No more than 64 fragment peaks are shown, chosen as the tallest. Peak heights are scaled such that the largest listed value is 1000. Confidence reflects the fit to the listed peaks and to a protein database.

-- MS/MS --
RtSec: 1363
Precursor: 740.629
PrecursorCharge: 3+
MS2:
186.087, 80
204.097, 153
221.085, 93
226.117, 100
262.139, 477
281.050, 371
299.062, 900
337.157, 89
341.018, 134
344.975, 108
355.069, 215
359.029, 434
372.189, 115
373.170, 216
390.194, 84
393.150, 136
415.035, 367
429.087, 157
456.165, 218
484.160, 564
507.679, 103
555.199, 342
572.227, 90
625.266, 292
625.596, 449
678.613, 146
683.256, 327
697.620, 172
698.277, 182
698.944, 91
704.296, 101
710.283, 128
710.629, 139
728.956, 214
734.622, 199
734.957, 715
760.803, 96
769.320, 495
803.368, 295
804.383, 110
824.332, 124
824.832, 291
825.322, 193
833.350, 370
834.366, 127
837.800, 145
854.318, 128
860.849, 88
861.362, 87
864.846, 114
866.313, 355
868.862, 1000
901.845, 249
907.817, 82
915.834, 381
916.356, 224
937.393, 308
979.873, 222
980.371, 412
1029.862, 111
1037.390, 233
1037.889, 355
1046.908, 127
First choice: [+42.0106]-SGC[+57.0215]HAQGNC[+57.0215]C[+57.0215]SRPC[+57.0215]GVQDK
Probability correct: 99%
Modified residues: acetylation on the N-terminus, carbamidomethylation on C3, carbamidomethylation on C9, carbamidomethylation on C10 and carbamidomethylation on C14
Monoisotopic mass: 2218.8725 Da
Share of listed intensity explained: 60%
Taxon: Cricetulus griseus
Precursor neutral mass: 2218.865 Da
Explained peaks: 186.087 internal QG; 262.139 y2; 372.189 y3-H2O; 373.170 y3-NH3; 390.194 y3; 456.165 a4; 484.160 b4; 507.679 b9^2; 555.199 b5; 625.266 y16^3; 625.596 y16^3 isotope; 678.613 y17^3; 683.256 b6; 697.620 y18^3; 734.622 prec-H2O^3; 734.957 prec-NH3^3; 760.803 y13-NH3^2; 769.320 y13^2; 803.368 y7; 824.332 y14-H2O^2; 824.832 y14-NH3^2; 833.350 y14^2; 837.800 b14^2; 854.318 b8; 866.313 b15^2; 868.862 y15^2; 937.393 y16^2; 979.873 b17^2; 980.371 b17^2 isotope; 1037.390 b18^2; 1037.889 b18^2 isotope

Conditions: Sampled organism(s): Cricetulus griseus. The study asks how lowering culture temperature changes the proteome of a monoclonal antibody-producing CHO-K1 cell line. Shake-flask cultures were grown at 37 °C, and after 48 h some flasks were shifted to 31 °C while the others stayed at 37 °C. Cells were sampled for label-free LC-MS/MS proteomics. The proteins were cleaved with trypsin. Fragmentation: HCD; instrument: Orbitrap Eclipse.